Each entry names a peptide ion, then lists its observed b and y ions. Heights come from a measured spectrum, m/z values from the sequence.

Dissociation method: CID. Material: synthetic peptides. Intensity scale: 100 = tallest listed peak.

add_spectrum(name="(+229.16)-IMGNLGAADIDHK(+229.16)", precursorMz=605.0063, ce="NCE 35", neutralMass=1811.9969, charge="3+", ions=[(257.1710,34,"y2++"),(314.6844,29,"y3++"),(343.2543,9,"b1"),(371.2265,25,"y4++"),(376.2757,75,"y1"),(428.7399,21,"y5++"),(464.2585,24,"y6++"),(474.2948,12,"b2"),(499.7770,11,"y7++"),(513.3347,100,"y2"),(528.2878,28,"y8++"),(531.3162,5,"b3"),(584.8298,35,"y9++"),(628.3616,70,"y3"),(641.8513,8,"y10++"),(645.3591,46,"b4"),(670.3620,7,"y11++"),(719.3715,37,"b12++"),(735.8823,20,"y12++"),(741.4457,20,"y4"),(758.4432,25,"b5"),(815.4647,41,"b6"),(856.4726,23,"y5"),(886.5018,35,"b7"),(927.5097,13,"y6"),(957.5389,15,"b8"),(998.5468,3,"y7"),(1055.5682,5,"y8"),(1072.5658,49,"b9"),(1168.6523,1,"y9"),(1185.6499,7,"b10"),(1300.6769,24,"b11")])

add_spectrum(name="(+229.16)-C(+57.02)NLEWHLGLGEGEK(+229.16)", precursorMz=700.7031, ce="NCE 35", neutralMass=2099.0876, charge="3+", ions=[(376.2757,14,"y1"),(390.2009,1,"b1"),(504.2438,3,"b2"),(505.3183,8,"y2"),(516.3004,6,"y8++"),(535.2580,100,"b6++"),(562.3398,40,"y3"),(584.8298,13,"y9++"),(591.8000,28,"b7++"),(617.3278,5,"b3"),(620.3107,52,"b8++"),(676.8528,44,"b9++"),(677.8694,41,"y10++"),(705.3635,5,"b10++"),(746.3704,54,"b4"),(748.4039,71,"y5"),(769.8848,42,"b11++"),(798.3955,8,"b12++"),(798.9328,2,"y12++"),(855.9543,1,"y13++"),(861.4879,17,"y6"),(862.9168,16,"b13++"),(918.5094,79,"y7"),(932.4498,44,"b5"),(1031.5934,25,"y8"),(1069.5087,11,"b6"),(1168.6523,1,"y9"),(1182.5928,1,"b7")])

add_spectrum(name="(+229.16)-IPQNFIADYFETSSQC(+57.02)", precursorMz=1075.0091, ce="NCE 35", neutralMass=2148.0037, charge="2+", ions=[(307.1071,2,"y2"),(343.2543,53,"b1"),(394.1391,12,"y3"),(440.3070,1,"b2"),(481.1711,15,"y4"),(568.3656,9,"b3"),(582.2188,27,"y5"),(682.4086,12,"b4"),(711.2614,34,"y6"),(829.4769,28,"b5"),(858.3298,56,"y7"),(942.5610,87,"b6"),(1013.5981,67,"b7"),(1021.3931,27,"y8"),(1128.6251,49,"b8"),(1136.4200,26,"y9"),(1207.4572,43,"y10"),(1291.6884,100,"b9"),(1320.5413,15,"y11"),(1438.7568,82,"b10"),(1467.6096,7,"y12"),(1567.7994,55,"b11"),(1581.6526,5,"y13"),(1668.8470,43,"b12"),(1755.8792,29,"b13"),(1806.7639,94,"y15"),(1842.9111,18,"b14"),(1970.9697,2,"b15")])

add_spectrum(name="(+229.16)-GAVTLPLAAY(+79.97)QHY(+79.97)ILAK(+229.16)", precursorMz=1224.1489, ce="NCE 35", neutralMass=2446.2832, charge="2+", ions=[(358.2288,11,"b2"),(376.2757,18,"y1"),(447.3128,14,"y2"),(457.2972,29,"b3"),(558.3448,42,"b4"),(560.3969,14,"y3"),(671.4290,100,"b5"),(673.4810,15,"y4"),(766.3972,2,"b12++"),(768.4817,5,"b6"),(783.8696,2,"y10++"),(840.4117,6,"y11++"),(881.5658,33,"b7"),(887.9120,2,"b13++"),(888.9380,7,"y12++"),(916.5106,11,"y5"),(944.4541,6,"b14++"),(945.4801,4,"y13++"),(952.6029,26,"b8"),(996.0039,9,"y14++"),(1000.9961,4,"b15++"),(1023.6400,17,"b9"),(1036.5146,12,"b16++"),(1045.5381,10,"y15++"),(1053.5696,11,"y6"),(1081.0566,10,"y16++"),(1181.6282,13,"y7"),(1266.6697,10,"b10"),(1394.7283,8,"b11"),(1424.6578,10,"y8"),(1495.6949,7,"y9"),(1531.7871,6,"b12"),(1566.7321,14,"y10"),(1679.8160,72,"y11"),(1774.8168,7,"b13"),(1776.8689,46,"y12"),(1887.9009,8,"b14"),(1889.9529,10,"y13"),(1991.0006,10,"y14")])

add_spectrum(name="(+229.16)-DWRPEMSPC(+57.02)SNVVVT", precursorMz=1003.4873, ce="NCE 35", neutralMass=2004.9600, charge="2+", ions=[(345.1971,10,"b1"),(531.2765,1,"b2"),(687.3776,4,"b3"),(738.3341,1,"b10++"),(795.3555,47,"b11++"),(831.3923,13,"y14++"),(844.8898,76,"b12++"),(875.4291,2,"y8"),(894.4240,100,"b13++"),(913.4730,3,"b5"),(943.9582,75,"b14++"),(1044.5134,3,"b6"),(1131.5454,5,"b7"),(1319.5970,1,"y12"),(1475.6981,1,"y13"),(1589.7039,1,"b11"),(1661.7775,12,"y14"),(1688.7722,2,"b12")])

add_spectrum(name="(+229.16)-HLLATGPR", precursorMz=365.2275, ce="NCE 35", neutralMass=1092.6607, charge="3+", ions=[(175.1190,3,"y1"),(184.1182,2,"b1++"),(215.6241,5,"y4++"),(240.6602,20,"b2++"),(251.1426,3,"y5++"),(272.1717,5,"y2"),(297.2023,63,"b3++"),(307.6847,4,"y6++"),(329.1932,21,"y3"),(332.7208,51,"b4++"),(367.2291,13,"b1"),(383.2447,6,"b5++"),(411.7554,3,"b6++"),(430.2408,48,"y4"),(460.2818,1,"b7++"),(480.3132,74,"b2"),(501.2780,100,"y5"),(593.3973,9,"b3"),(614.3621,8,"y6"),(664.4344,3,"b4")])

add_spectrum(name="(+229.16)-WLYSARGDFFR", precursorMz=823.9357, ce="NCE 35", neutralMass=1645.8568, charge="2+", ions=[(322.1874,1,"y2"),(416.2495,11,"b1"),(469.2558,70,"y3"),(503.7872,2,"b6++"),(529.3336,10,"b2"),(584.2827,2,"y4"),(589.8114,22,"b8++"),(616.3146,1,"y10++"),(641.3042,10,"y5"),(663.3456,3,"b9++"),(692.3969,10,"b3"),(736.8798,15,"b10++"),(779.4290,9,"b4"),(797.4053,2,"y6"),(850.4661,4,"b5"),(868.4424,2,"y7"),(955.4744,2,"y8"),(1006.5671,9,"b6"),(1118.5377,3,"y9"),(1178.6156,100,"b8"),(1231.6218,3,"y10"),(1325.6840,2,"b9"),(1472.7524,13,"b10")])

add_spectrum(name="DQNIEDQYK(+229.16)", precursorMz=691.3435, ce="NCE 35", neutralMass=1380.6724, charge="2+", ions=[(244.0928,15,"b2"),(358.1357,24,"b3"),(376.2757,78,"y1"),(391.7159,2,"y4++"),(456.2372,2,"y5++"),(471.2198,41,"b4"),(512.7792,2,"y6++"),(539.3391,65,"y2"),(569.8007,25,"y7++"),(600.2624,22,"b5"),(633.8300,8,"y8++"),(667.3976,32,"y3"),(715.2893,11,"b6"),(782.4246,46,"y4"),(843.3479,21,"b7"),(911.4672,100,"y5"),(1006.4113,32,"b8"),(1024.5513,16,"y6"),(1138.5941,14,"y7")])

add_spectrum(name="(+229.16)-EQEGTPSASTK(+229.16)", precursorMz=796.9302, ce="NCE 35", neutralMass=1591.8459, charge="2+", ions=[(359.2128,10,"b1"),(376.2757,11,"y1"),(410.2423,3,"y6++"),(477.3234,6,"y2"),(487.2714,11,"b2"),(553.7982,3,"y9++"),(564.3555,13,"y3"),(616.3140,35,"b3"),(617.8275,5,"y10++"),(635.3926,8,"y4"),(673.3354,13,"b4"),(722.4246,6,"y5"),(774.3831,100,"b5"),(819.4774,72,"y6"),(920.5250,7,"y7"),(958.4679,4,"b7"),(977.5465,42,"y8"),(1029.5050,13,"b8"),(1106.5891,17,"y9"),(1116.5371,1,"b9"),(1217.5847,9,"b10"),(1234.6477,12,"y10")])

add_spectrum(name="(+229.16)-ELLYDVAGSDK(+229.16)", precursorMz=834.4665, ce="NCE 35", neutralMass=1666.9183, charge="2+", ions=[(359.2128,23,"b1"),(376.2757,59,"y1"),(472.2969,31,"b2"),(491.3027,7,"y2"),(578.3347,9,"y3"),(585.3809,43,"b3"),(635.3562,39,"y4"),(706.3933,40,"y5"),(748.4443,28,"b4"),(805.4617,93,"y6"),(863.4712,100,"b5"),(920.4886,30,"y7"),(962.5396,36,"b6"),(1033.5768,34,"b7"),(1083.5520,42,"y8"),(1090.5981,9,"b8"),(1177.6302,5,"b9"),(1196.6360,22,"y9"),(1292.6571,59,"b10"),(1309.7201,22,"y10")])

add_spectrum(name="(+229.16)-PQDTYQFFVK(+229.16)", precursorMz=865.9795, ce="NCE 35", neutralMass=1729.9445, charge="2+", ions=[(376.2757,34,"y1"),(455.2816,10,"b2"),(475.3441,16,"y2"),(570.3085,100,"b3"),(622.4125,21,"y3"),(638.8424,2,"y8++"),(671.3562,13,"b4"),(769.4810,24,"y4"),(834.4195,22,"b5"),(897.5396,11,"y5"),(962.4781,24,"b6"),(1060.6029,14,"y6"),(1109.5465,22,"b7"),(1161.6505,85,"y7"),(1256.6149,23,"b8"),(1276.6775,11,"y8"),(1355.6833,26,"b9"),(1404.7361,3,"y9")])